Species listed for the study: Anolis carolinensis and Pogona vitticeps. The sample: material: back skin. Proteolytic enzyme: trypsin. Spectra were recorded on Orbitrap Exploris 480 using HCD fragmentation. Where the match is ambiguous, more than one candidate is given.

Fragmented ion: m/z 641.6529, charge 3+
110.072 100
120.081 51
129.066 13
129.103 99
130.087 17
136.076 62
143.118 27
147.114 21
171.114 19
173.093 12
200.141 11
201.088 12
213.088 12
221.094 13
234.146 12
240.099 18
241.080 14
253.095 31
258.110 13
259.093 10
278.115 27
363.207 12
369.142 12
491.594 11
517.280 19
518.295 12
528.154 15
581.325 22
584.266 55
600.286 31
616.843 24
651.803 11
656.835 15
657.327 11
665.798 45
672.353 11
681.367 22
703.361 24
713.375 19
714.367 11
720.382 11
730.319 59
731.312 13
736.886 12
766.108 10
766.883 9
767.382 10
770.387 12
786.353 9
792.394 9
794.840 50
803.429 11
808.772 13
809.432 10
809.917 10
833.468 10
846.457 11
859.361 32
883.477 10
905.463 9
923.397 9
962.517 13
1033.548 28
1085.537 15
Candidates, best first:
- YGGLGYGGLS(+27.99)SGLLGSHSGR (confidence 20%)
- YGGLGYGGLSS(+27.99)GLLGSHSGR (confidence 20%)
Measured neutral mass: 1921.937 Da
Assignments (top candidate): 110.072 immonium H; 136.076 immonium Y; 221.094 b_2; 278.115 b_3; 600.286 y_6; 656.835 y_14 2+; 713.375 y_7; 766.883 y_16 2+; 767.382 y_16 2+ 13C; 809.432 y_8-NH3; 883.477 y_9; 1085.537 y_11